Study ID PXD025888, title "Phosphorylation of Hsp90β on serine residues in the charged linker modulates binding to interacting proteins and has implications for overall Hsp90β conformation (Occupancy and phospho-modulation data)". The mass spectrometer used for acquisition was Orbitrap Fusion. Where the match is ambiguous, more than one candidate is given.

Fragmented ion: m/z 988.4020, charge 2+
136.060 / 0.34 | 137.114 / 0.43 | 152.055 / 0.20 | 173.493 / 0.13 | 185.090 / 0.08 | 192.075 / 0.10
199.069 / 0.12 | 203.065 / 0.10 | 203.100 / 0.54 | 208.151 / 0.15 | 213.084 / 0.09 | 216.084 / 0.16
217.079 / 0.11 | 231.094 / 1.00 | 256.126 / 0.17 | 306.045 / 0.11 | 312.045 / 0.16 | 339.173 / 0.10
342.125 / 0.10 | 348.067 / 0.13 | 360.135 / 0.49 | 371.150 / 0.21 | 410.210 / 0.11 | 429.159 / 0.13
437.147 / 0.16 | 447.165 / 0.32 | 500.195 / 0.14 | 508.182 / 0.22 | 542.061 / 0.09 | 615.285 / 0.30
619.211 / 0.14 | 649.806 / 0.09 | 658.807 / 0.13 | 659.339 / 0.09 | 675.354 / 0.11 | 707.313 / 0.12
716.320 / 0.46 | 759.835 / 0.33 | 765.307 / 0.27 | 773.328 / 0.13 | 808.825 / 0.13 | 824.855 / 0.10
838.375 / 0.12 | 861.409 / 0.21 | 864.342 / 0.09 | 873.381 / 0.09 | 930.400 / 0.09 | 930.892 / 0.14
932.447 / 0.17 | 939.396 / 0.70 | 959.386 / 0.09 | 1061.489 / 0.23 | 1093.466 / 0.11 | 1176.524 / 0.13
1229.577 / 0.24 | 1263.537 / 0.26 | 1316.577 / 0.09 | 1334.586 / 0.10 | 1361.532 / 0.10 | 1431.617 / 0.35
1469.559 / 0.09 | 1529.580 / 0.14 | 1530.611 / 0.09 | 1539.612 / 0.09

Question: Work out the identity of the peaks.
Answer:
- internal SP, 185.09
- internal ES-H2O, 199.07
- y2-H3PO4, 203.07
- a2, 203.10
- internal AK(+8), 208.15
- b2-H2O, 213.08
- internal ES, 217.08
- b2, 231.09
- internal SPA, 256.13
- y3-H3PO4, 339.17
- b3-H2O, 342.13
- b3, 360.14
- internal PASD, 371.15
- y4-H3PO4, 410.21
- b4-H2O, 429.16
- y3, 437.15
- b4, 447.17
- internal PASDE, 500.20
- y4, 508.18
- y5-H2O, 619.21
- y6-H3PO4, 675.35
- y14-H3PO4++, 716.32
- y15-H3PO4++, 759.84
- y14++, 765.31
- y6, 773.33
- y15++, 808.83
- b16++, 838.38
- y8-H3PO4, 861.41
- y16-H2O++, 864.34
- y9-H3PO4, 932.45
- p-H3PO4++, 939.40
- y8, 959.39
- y10-H3PO4, 1061.49
- y11-H3PO4, 1176.52
- y12-H3PO4, 1263.54
- y13-H3PO4, 1334.59
- y12, 1361.53
- y14-H3PO4, 1431.62
- b15, 1539.61

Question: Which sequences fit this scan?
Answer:
  TEESPASDEAGEK(+8)EAK(+8)S(ph)D [99%]

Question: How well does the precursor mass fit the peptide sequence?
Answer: Calculated m/z 988.4030 implies an error of -1.0 ppm.

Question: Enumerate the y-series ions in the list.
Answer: y3, y4, y6, y8, y12, y14 and y15.

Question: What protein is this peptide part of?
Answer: Non-histone chromosomal protein HMG-14 (HMGN1, P05114), residues 83 to 100.

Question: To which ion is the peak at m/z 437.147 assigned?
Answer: m/z 437.147 is due to y3, that is, the last 3 residues (KSD), charge 1+.